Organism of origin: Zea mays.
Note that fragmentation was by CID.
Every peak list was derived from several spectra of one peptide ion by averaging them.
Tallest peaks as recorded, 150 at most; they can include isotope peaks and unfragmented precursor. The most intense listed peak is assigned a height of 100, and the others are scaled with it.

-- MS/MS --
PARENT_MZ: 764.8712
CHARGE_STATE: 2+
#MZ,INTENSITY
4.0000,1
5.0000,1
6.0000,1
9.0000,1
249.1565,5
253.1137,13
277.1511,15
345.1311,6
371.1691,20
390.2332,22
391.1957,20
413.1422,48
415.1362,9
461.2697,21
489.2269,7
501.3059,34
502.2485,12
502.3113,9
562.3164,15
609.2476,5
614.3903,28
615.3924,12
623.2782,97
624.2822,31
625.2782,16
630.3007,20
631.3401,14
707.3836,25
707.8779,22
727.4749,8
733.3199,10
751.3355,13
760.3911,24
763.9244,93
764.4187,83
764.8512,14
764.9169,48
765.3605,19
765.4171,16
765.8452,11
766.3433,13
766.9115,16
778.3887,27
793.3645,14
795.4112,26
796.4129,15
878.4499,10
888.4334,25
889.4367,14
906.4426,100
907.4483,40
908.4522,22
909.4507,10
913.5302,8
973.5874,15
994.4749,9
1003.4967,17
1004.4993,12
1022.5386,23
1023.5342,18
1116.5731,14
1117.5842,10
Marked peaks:
253.11 → y2+ +AY
413.14 → y3+ +C(+57.02)
623.28 → y5+ +PL
751.34 → y6+ +Q
277.15 → b2+ +YL
390.23 → b3+ +I
461.27 → b4+ +A
562.32 → b5+ +T
778.39 → b7+ +SE
906.44 → b8+ +Q
1003.50 → b9+ +P
1116.57 → b10+ +L
631.34 → b6-H2O+
888.43 → b8-H2O+
249.16 → a2+
878.45 → a8+
764.85 → p++
345.13 → int(SEQ)
371.17 → int(PLC(+57.02))
624.28 → y5+ 13C
625.28 → y5+ 13C2
765.36 → p++ 13C
889.44 → b8-H2O+ 13C
907.45 → b8+ 13C
908.45 → b8+ 13C2
909.45 → b8+ 13C3
1004.50 → b9+ 13C
1117.58 → b10+ 13C
Best candidate: YLIATSEQPLC(+57.02)AY - firm, 99%
Modified residues: carbamidomethylation on C11
Calculated monoisotopic mass: 1527.7279 Da
Residues the ladder does not order: Y1-L2, S6-E7, A12-Y13